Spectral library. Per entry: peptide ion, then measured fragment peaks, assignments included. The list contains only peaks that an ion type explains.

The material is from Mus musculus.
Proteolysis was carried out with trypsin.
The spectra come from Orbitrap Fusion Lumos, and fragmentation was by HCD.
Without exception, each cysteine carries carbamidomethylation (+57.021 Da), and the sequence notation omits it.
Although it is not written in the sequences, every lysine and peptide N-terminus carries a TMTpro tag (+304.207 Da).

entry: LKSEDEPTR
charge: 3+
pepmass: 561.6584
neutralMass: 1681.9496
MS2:
175.119 = 34 = y1
305.215 = 8 = tag ion
356.193 = 13 = y3-NH3
373.220 = 66 = y3
418.299 = 12 = b1
425.805 = 9 = b2++
484.253 = 13 = y4-H2O
502.263 = 100 = y4
533.842 = 8 = b4++
555.653 = 6 = precursor-H2O+++
591.356 = 57 = b5++
617.291 = 13 = y5
633.337 = 6 = y8++
655.878 = 50 = b6++
833.364 = 12 = y7
Est. probability: 0.99

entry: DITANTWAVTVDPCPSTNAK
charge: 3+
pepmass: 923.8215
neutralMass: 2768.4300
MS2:
159.092 = 95 = immonium W
201.123 = 10 = int VT
230.096 = 21 = int PC-CO
258.091 = 35 = int PC
305.214 = 18 = tag ion
373.117 = 9 = int DPC
420.241 = 25 = b1
451.320 = 64 = y1
461.267 = 22 = y6++
505.330 = 9 = a2
522.357 = 31 = y2
533.325 = 18 = b2
589.812 = 16 = y8++
634.373 = 32 = b3
636.401 = 31 = y3
705.411 = 49 = b4
737.451 = 21 = y4
819.454 = 41 = b5
824.482 = 12 = y5
902.492 = 41 = b6-H2O
920.501 = 92 = b6
921.529 = 100 = y6
1106.576 = 13 = b7
1177.615 = 24 = b8
1178.617 = 65 = y8
1293.640 = 19 = y9
Est. probability: 0.99

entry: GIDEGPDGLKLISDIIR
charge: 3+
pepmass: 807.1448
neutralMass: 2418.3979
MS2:
175.119 = 60 = y1
305.214 = 25 = tag ion
362.236 = 19 = b1
401.287 = 85 = y3
447.325 = 15 = a2
475.321 = 20 = b2
590.347 = 69 = b3
603.346 = 27 = y5
716.468 = 100 = y10++
719.391 = 29 = b4
776.413 = 19 = b5
795.950 = 39 = b10++
801.135 = 18 = precursor-H2O+++
829.511 = 24 = y7
851.018 = 24 = y13++
852.493 = 44 = b11++
909.037 = 23 = b12++
915.536 = 28 = y14++
988.490 = 72 = b7
1010.066 = 42 = b14++
1029.589 = 15 = y16++
1058.098 = 20 = b15-NH3++
1123.141 = 19 = b16++
1431.924 = 22 = y10
Est. probability: 0.99

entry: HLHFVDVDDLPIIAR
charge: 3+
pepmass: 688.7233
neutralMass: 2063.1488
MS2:
110.071 = 63 = immonium H
120.081 = 15 = immonium F
175.119 = 20 = y1
183.149 = 6 = int LP-CO
211.144 = 8 = int LP
257.140 = 8 = int HF-CO
285.134 = 9 = int HF
305.214 = 7 = tag ion
324.228 = 6 = int LPI
346.712 = 100 = b3++
362.171 = 5 = int FVD
414.278 = 13 = a1
420.246 = 42 = b4++
442.273 = 68 = b1
469.780 = 10 = b5++
499.230 = 6 = int HFVD
527.294 = 43 = b6++
527.361 = 13 = a2
552.350 = 7 = y5-NH3
555.358 = 87 = b2
569.377 = 38 = y5
664.418 = 7 = a3
682.461 = 67 = y6
691.855 = 22 = b9++
692.418 = 15 = b3
797.489 = 31 = y7
912.516 = 28 = y8
1011.584 = 35 = y9
1126.611 = 54 = y10
1225.680 = 41 = y11
1372.748 = 25 = y12
Est. probability: 0.99

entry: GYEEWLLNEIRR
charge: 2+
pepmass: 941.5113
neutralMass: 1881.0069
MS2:
175.119 = 78 = y1
362.237 = 9 = b1
444.305 = 10 = y3
654.343 = 13 = b3
783.386 = 23 = b4
854.456 = 18 = b11++
932.506 = 14 = precursor-H2O++
932.999 = 100 = precursor-NH3++
969.464 = 17 = b5
1099.643 = 10 = y8
1438.722 = 10 = b9
1707.893 = 22 = b11
Est. probability: 0.99